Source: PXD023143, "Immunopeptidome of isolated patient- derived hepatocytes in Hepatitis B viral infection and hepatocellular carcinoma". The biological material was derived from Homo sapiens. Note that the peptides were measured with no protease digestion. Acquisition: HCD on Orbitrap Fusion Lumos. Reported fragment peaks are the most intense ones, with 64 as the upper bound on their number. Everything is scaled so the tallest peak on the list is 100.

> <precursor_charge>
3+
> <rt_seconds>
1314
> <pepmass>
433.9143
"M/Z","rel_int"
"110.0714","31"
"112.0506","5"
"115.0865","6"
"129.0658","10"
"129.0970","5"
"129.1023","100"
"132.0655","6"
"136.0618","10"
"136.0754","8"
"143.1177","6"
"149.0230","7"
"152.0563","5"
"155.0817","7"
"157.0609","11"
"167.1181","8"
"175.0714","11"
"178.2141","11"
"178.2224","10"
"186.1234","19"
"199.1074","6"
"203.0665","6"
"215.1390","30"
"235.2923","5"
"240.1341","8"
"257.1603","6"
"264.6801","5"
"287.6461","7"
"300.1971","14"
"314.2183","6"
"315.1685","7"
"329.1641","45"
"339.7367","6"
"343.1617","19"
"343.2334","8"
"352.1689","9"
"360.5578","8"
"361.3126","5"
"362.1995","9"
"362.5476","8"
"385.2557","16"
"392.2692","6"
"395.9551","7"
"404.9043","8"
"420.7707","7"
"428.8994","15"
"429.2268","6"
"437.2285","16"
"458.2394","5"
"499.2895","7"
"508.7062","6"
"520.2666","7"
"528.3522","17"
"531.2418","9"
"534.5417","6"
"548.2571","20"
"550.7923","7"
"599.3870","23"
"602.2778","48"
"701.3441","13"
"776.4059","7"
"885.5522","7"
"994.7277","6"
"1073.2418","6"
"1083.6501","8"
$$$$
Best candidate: SDEKAAVAGKKPV
Confidence: very strong
Modified residues: none; Calculated monoisotopic mass: 1298.7194 Da; Error: +1.3 ppm; Bond coverage: 9 of 12; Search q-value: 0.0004; Organism: Homo sapiens; Observed mass: 1298.721 Da
Fragment matches:
  602.2778 b6
  215.1390 y2
  599.3870 y6
  528.3522 y5
  385.2557 y8²⁺
  300.1971 y6²⁺
  701.3441 b7
  175.0714 a2
  531.2418 b5
  343.2334 y3
  404.9043 y12³⁺
  420.7707 y9²⁺
  203.0665 b2
  314.2183 GKK internal
  257.1603 AGK internal
  264.6801 y5²⁺